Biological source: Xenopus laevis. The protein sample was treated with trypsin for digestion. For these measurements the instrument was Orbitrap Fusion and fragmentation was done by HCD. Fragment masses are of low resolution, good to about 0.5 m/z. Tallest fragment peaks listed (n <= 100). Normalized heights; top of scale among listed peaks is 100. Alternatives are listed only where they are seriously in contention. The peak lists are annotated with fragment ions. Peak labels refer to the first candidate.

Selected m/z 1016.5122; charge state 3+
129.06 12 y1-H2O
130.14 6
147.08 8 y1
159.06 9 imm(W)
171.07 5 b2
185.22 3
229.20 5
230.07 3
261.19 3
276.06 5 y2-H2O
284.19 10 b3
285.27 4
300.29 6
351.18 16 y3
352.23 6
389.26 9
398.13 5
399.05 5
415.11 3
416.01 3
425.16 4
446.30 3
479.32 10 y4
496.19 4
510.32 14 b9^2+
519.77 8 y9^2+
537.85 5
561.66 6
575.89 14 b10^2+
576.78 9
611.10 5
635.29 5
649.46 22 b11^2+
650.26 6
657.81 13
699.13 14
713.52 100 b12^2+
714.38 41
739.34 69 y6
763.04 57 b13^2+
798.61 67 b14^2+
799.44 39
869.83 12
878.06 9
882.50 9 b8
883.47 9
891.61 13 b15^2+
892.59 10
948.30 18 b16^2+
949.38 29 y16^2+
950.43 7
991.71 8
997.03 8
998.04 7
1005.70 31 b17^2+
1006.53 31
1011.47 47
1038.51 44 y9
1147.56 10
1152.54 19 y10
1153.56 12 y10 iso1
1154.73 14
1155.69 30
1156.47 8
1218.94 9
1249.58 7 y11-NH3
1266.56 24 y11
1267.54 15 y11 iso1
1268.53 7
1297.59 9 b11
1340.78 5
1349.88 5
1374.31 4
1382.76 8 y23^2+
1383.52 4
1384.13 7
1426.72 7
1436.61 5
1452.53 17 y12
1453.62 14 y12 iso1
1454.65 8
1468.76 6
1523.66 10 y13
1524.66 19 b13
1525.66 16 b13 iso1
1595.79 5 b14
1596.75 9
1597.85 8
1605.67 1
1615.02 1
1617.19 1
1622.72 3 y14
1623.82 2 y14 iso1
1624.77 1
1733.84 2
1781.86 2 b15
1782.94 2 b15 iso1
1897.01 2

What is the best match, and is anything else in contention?
1. IGLAEELRHMFQVAWNNPSDPYKGFK: 0.99

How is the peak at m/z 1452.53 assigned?
m/z 1452.53 is due to y12, that is, the last 12 residues (WNNPSDPYKGFK), charge 1+.

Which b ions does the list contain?
b2, b3, b8, b9, b10, b11, b12, b13, b14, b15, b16 and b17.